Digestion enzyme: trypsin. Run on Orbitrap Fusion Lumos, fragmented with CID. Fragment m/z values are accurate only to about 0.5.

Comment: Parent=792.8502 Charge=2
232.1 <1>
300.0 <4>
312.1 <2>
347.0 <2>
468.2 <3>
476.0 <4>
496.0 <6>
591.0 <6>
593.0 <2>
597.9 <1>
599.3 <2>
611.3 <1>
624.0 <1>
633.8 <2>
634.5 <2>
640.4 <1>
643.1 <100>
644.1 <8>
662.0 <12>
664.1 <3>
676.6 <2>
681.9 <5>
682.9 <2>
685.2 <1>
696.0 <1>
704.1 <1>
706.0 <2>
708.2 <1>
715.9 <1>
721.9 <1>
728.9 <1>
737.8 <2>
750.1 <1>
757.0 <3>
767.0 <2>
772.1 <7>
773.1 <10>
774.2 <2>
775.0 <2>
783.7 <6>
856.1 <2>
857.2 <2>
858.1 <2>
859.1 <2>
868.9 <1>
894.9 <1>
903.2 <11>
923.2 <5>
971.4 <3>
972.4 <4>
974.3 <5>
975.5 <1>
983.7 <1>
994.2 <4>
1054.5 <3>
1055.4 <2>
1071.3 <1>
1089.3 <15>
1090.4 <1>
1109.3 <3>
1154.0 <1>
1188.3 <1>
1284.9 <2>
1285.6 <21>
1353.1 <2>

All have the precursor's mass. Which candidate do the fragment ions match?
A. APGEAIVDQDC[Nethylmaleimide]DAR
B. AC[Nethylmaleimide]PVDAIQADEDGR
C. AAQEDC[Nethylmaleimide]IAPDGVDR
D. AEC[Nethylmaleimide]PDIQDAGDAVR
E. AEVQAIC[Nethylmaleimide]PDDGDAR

B: AC[Nethylmaleimide]PVDAIQADEDGR.

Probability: 99%
Peak annotations: 643.1 [y12(2+)] | 1285.6 [y12] | 1089.3 [y10] | 662.0 [y6] | 903.2 [y8] | 773.1 [y7-NH3] | 772.1 [y7-H2O] | 783.7 [parent-H2O(2+)] | 591.0 [y5] | 496.0 [b4] | 974.3 [y9] | 923.2 [b8] | 994.2 [b9] | 300.0 [b2] | 476.0 [y4] | 664.1 [b6-H2O] | 468.2 [a4] | 1109.3 [b10] | 774.2 [y7-NH3 M+1] | 347.0 [y3] | 975.5 [y9 M+1] | 1090.4 [y10 M+1]